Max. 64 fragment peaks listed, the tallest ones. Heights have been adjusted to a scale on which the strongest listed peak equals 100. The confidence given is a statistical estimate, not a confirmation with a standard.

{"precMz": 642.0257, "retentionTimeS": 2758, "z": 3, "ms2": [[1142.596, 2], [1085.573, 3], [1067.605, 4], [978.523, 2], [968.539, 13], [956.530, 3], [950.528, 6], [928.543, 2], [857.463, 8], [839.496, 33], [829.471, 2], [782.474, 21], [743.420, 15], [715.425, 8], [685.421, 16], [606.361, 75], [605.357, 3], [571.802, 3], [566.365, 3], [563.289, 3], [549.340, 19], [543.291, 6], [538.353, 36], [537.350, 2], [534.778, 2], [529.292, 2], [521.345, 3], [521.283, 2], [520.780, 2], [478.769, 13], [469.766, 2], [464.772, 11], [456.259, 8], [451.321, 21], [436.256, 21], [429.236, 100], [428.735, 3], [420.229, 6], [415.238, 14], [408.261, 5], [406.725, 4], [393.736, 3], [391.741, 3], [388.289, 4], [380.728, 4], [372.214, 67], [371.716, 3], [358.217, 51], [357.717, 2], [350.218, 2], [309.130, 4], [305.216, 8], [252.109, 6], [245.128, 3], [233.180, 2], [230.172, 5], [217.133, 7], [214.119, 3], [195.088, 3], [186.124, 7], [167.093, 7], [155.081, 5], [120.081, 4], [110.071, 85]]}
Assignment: [TMTpro]-MIGHNVEGPFSK[TMTpro] (confidence 99%)
Modifications: a TMTpro tag on the N-terminus and a TMTpro tag on K12
Monoisotopic mass: 1923.0533 Da
Mass error: +1.0 ppm
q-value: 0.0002
Protein match: BLOC-2 complex member HPS3 (HPS3, Q969F9)
Residues: 108-119
Measured neutral mass: 1923.055 Da
Assigned peaks: y1 = 451.321, y2 = 538.353, y3 = 685.421, y4 = 782.474, y4(2+) = 391.741, y5 = 839.496, y6 = 968.539, y7 = 1067.605, b1 = 436.256, b2 = 549.340, b3 = 606.361, b4 = 743.420, b4(2+) = 372.214, b5 = 857.463, b5(2+) = 429.236, b6 = 956.530, b6(2+) = 478.769, b7 = 1085.573, b7(2+) = 543.291, b8 = 1142.596, b8(2+) = 571.802, y6-18 = 950.528, b5-18(2+) = 420.229, b6-18(2+) = 469.766, b7-17(2+) = 534.778, b8-17(2+) = 563.289, a1 = 408.261, a2 = 521.345, a4 = 715.425, a5 = 829.471, a6 = 928.543, int(GP) = 155.081, int(GH-28) = 167.093, int(NV-28) = 186.124, int(GH) = 195.088, int(NV) = 214.119, int(PF-28) = 217.133, int(PF) = 245.128, int(HN) = 252.109, int(GHN) = 309.130, immonium H = 110.071, immonium F = 120.081, whole tag = 305.216

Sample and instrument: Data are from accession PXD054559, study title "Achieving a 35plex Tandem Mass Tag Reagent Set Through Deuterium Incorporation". The sample material stems from Homo sapiens. Conditions of this sample: material: cells. Enzyme used for proteolysis: trypsin. Acquired with HCD fragmentation.